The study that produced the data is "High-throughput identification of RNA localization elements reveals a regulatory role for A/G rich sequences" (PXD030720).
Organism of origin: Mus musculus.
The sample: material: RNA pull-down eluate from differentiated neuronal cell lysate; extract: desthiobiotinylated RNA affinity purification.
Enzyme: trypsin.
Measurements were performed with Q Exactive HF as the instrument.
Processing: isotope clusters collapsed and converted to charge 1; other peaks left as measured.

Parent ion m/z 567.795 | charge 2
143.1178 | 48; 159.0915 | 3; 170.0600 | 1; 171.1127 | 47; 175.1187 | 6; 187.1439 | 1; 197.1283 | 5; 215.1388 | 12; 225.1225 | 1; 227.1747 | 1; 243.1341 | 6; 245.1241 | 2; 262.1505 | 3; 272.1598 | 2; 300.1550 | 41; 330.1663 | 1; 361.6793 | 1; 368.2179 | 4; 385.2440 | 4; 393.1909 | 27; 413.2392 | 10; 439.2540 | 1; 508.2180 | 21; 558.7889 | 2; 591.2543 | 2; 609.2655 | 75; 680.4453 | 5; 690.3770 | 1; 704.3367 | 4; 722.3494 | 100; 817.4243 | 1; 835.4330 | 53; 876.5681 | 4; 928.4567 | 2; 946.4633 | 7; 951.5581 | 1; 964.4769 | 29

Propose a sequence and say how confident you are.
1. GLEILTDMSR (confidence 99%)

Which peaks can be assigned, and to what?
y1 at 175.12, y2 at 262.15, y3 at 393.19, y4 at 508.22, y5 at 609.27, y6 at 722.35, y6++ at 361.68, y7 at 835.43, y8 at 964.48, b2 at 171.11, b3 at 300.16, b4 at 413.24, y2-NH3 at 245.12, y5-H2O at 591.25, y6-H2O at 704.34, y7-H2O at 817.42, y8-H2O at 946.46, a2 at 143.12, a3 at 272.16, a4 at 385.24, parent-H2O++ at 558.79, int LT-CO at 187.14, int LT-H2O at 197.13, int LT at 215.14, int LE-H2O at 225.12, int IL at 227.17, int LE at 243.13, int LTD at 330.17

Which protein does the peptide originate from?
T-complex protein 1 subunit delta (Cct4, P80315), residues 144 to 153.

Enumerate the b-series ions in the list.
b2, b3 and b4.

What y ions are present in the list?
y1, y2, y3, y4, y5, y6, y7 and y8.